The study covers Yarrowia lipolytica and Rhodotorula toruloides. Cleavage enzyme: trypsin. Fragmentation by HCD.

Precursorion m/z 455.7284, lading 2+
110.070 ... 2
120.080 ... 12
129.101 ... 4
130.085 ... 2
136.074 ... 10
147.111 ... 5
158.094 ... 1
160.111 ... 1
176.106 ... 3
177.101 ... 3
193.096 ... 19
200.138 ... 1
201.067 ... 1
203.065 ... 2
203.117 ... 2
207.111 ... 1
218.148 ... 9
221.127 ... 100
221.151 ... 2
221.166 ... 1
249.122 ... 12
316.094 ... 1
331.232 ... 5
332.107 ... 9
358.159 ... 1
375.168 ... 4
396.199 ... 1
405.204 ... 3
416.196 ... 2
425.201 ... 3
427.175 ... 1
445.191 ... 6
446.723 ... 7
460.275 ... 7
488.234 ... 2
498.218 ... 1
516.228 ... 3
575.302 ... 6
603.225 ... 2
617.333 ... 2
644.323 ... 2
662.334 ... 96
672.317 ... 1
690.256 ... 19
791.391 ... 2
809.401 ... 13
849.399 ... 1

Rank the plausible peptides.
TFSDELAK 99%

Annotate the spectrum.
imm. F 120.080, y1-H2O 129.101, y1-NH3 130.085, y1 147.111, y2-H2O 200.138, internal-SD 203.065, y2 218.148, a2 221.127, b2 249.122, y3 331.232, internal-SDE 332.107, internal-DEL 358.159, y7-H2O++ 396.199, y7++ 405.204, internal-SDEL 445.191, precursor-H2O++ 446.723, y4 460.275, y5 575.302, y6-H2O 644.323, y6 662.334, y7-H2O 791.391, y7 809.401

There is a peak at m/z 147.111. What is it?
m/z: 147.111 | Ion: y1 | Description: the last residue (K), charge 1+

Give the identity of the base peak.
m/z 221.127 corresponds to a2, i.e. the first 2 residues (TF), charge 1+, minus CO.

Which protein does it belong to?
RHTO0S33e00408g1_1 (RHTO0S_33e00408g, A0A061BRU9, Rhodotorula toruloides), residues 552 to 559; it is shared, with other genes numbering 2.

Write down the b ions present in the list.
b2.